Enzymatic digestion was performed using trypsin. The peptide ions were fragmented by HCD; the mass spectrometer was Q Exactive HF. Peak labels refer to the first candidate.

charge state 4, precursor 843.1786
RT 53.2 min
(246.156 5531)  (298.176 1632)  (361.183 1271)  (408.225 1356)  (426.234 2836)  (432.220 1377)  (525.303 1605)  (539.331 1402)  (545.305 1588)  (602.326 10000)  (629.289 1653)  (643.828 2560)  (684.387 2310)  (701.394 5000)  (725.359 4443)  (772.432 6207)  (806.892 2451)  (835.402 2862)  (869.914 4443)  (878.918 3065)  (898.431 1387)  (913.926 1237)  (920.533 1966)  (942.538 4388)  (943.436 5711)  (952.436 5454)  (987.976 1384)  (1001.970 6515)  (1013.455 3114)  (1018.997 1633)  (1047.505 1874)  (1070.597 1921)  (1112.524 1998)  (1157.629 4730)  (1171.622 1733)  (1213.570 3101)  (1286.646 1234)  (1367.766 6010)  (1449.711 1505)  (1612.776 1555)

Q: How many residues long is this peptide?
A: The peptide is 32 residues long.

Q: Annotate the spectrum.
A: 246.156 is y2 +AR | 361.183 is y3 +D | 432.220 is y4 +A | 545.305 is y5 +L | 602.326 is y6 +G | 701.394 is y7 +V | 772.432 is y8 +A | 942.538 is y10 +VA | 1070.597 is y11 +Q | 1157.629 is y12 +S | 1367.766 is y14 +PI | 684.387 is y14²⁺ | 1171.622 is b11 | 1286.646 is b12 +D | 643.828 is b12²⁺ | 1449.711 is b13 +Y | 725.359 is b13²⁺ | 1612.776 is b14 +Y | 806.892 is b14²⁺ | 835.402 is b15²⁺ +G | 878.918 is b16²⁺ +S | 952.436 is b17²⁺ +M[+15.9949] | 1001.970 is b18²⁺ +V | 869.914 is b16-H2O²⁺ | 943.436 is b17-H2O²⁺ | 298.176 is int PIS | 426.234 is int PISQ | 525.303 is int PISQV

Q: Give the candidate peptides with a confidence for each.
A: AHTGLLDHVQVDYYGSM[+15.9949]VPISQVAAVGLADAR
Match probability: 0.99

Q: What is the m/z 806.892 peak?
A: The ion observed at m/z 806.892 is b14²⁺. It represents the first 14 residues (AHTGLLDHVQVDYY), charge 2+.

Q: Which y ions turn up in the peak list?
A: y2, y3, y4, y5, y6, y7, y8, y10, y11, y12 and y14.

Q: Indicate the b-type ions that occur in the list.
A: b11, b12, b13, b14, b15, b16, b17 and b18.